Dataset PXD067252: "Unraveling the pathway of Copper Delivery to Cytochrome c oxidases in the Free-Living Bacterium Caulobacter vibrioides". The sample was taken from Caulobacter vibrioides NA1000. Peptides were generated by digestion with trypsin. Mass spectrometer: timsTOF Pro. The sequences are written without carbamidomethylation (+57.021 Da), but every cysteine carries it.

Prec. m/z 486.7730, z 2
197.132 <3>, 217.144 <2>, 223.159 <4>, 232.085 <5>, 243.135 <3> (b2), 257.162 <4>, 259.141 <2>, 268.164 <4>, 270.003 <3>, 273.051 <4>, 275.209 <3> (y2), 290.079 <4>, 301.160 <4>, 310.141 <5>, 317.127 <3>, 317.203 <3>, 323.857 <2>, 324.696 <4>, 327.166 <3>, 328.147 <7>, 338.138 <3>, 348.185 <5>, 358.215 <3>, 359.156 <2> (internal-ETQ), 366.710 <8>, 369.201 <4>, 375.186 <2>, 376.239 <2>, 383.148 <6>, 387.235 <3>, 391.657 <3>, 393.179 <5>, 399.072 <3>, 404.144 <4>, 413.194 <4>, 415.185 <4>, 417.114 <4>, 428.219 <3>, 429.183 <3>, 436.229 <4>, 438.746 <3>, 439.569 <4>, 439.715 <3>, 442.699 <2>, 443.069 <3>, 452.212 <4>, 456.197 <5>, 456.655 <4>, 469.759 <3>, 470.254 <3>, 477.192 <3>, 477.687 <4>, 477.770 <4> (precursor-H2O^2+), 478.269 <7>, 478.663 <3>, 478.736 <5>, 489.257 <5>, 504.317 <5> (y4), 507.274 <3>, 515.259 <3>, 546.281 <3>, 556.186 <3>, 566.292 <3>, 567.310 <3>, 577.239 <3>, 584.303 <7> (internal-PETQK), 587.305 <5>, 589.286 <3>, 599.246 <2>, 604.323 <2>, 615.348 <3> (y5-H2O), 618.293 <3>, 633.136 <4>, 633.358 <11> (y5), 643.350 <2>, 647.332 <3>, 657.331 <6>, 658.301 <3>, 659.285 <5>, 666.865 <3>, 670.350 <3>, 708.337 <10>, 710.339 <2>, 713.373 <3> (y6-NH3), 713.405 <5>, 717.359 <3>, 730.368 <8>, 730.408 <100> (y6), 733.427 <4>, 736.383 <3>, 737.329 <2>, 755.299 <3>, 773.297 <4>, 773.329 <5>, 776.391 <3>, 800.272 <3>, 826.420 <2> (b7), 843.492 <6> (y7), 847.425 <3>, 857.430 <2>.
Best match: ELPETQKK
Confidence in the match: 99%
Competing matches: none in contention
Mods: none
Calculated monoisotopic mass: 971.5288 Da
Mass error: +2.8 ppm
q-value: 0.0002
Protein match: Flagellar biosynthesis protein FlhA (flhA, Q03845)
Residues: 521-528
Precursor neutral mass: 971.531 Da
Residues the ladder does not order: T5-Q6